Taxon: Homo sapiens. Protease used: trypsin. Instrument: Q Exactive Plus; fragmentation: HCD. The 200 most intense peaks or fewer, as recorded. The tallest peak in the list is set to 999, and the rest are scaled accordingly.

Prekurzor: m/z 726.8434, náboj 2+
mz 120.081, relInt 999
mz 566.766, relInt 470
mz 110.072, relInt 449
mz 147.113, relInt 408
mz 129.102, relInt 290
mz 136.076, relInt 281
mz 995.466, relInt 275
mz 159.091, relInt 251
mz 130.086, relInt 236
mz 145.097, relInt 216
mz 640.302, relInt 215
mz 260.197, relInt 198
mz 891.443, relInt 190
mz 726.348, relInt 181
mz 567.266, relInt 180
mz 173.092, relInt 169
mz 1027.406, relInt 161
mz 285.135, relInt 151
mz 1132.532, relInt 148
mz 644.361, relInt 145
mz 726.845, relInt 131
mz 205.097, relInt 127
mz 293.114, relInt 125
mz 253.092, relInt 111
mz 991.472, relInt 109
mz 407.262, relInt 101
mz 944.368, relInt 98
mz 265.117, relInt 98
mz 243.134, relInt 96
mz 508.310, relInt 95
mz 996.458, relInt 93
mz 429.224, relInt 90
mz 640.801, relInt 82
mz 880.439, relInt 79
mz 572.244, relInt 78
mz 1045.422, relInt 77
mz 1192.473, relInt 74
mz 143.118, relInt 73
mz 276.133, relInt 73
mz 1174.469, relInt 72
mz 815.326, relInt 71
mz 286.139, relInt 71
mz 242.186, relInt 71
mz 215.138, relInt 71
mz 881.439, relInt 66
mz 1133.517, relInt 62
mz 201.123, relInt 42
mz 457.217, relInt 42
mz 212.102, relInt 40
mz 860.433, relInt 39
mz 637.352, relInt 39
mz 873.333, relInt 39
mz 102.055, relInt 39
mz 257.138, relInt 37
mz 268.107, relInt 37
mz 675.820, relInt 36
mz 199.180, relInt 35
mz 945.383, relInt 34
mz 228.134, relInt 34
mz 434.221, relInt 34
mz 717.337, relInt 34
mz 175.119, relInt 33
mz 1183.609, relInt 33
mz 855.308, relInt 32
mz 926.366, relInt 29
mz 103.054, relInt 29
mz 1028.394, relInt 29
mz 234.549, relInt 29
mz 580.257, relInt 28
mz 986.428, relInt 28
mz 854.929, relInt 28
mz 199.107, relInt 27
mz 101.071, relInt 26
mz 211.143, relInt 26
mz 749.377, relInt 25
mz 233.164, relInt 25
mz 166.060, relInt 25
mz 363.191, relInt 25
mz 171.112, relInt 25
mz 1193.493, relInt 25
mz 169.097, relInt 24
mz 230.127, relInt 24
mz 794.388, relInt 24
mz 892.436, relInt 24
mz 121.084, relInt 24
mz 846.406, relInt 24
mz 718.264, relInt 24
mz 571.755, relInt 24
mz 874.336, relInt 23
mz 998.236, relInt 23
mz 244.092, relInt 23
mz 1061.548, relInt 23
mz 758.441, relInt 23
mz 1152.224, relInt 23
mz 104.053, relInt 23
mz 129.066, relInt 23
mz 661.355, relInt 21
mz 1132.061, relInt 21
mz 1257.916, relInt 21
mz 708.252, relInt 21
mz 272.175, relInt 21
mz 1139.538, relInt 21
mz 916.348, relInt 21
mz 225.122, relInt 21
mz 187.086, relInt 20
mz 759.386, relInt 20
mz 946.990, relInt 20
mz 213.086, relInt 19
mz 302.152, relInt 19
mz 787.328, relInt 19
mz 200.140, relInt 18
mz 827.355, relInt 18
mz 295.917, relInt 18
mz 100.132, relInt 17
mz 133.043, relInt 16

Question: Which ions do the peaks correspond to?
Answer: 147.113 -> y(1) +K, 363.191 -> y(3) +SE, 434.221 -> y(4) +A, 644.361 -> y(6) +PL, 759.386 -> y(7) +D, 860.433 -> y(8) +T, 991.472 -> y(9) +M, 205.097 -> b(2) +FG, 276.133 -> b(3) +A, 129.102 -> y(1)-H2O, 130.086 -> y(1)-NH3, 187.086 -> b(2)-H2O, 726.845 -> prec(2+), 102.055 -> E immonium, 104.053 -> M immonium, 120.081 -> F immonium, 159.091 -> W immonium, 121.084 -> F immonium iso1

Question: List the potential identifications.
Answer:
1) FGAWMTDPLASEK [near certain]

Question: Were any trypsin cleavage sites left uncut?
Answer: None were missed.

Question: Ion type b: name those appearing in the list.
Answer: b2 and b3.

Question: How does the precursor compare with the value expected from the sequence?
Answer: Since the calculated m/z is 726.8450, the error works out to -2.2 ppm.